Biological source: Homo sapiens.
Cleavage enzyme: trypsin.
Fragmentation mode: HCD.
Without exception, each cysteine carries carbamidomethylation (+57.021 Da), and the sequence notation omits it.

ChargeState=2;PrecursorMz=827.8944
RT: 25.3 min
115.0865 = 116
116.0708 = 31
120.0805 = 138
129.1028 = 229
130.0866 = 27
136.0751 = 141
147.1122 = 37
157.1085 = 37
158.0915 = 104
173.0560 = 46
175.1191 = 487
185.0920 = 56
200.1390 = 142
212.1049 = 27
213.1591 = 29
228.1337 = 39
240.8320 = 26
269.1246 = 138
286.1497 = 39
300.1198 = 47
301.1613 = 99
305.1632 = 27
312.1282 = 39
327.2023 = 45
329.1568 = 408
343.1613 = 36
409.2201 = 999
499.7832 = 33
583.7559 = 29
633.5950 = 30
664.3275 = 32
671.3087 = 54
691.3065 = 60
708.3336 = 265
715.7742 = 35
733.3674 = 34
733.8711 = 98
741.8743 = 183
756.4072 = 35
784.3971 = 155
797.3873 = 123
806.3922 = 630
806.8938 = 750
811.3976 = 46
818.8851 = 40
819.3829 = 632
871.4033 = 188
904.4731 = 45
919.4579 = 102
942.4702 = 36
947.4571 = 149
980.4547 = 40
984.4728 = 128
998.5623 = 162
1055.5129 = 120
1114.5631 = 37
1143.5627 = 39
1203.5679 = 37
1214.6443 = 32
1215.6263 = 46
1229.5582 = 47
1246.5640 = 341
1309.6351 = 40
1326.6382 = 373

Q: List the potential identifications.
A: (+43.01)-ERPSSAIYPSDSFR (confidence 99%)

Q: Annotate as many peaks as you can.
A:
mz,ion
175.12,y1
409.22,y3
708.33,y6
871.40,y7
984.47,y8
1055.51,y9
1229.56,y11
1326.64,y12
741.87,y13++
173.06,b1
329.16,b2
671.31,b6
784.40,b7
947.46,b8
1246.56,b11
157.11,y1-H2O
158.09,y1-NH3
305.16,y2-NH3
691.31,y6-NH3
733.37,y13-NH3++
312.13,b2-NH3
301.16,a2
919.46,a8
818.89,p-H2O++
819.38,p-NH3++
185.09,PS internal
300.12,PSD internal
343.16,PSSA internal
120.08,imm(F)
136.08,imm(Y)

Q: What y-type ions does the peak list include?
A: y1, y3, y6, y7, y8, y9, y11, y12 and y13.

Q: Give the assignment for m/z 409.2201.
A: The ion observed at m/z 409.2201 is y3. It represents the last 3 residues (SFR), charge 1+.

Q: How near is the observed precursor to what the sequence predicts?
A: The calculated m/z is 827.8946, so the error is -0.3 ppm.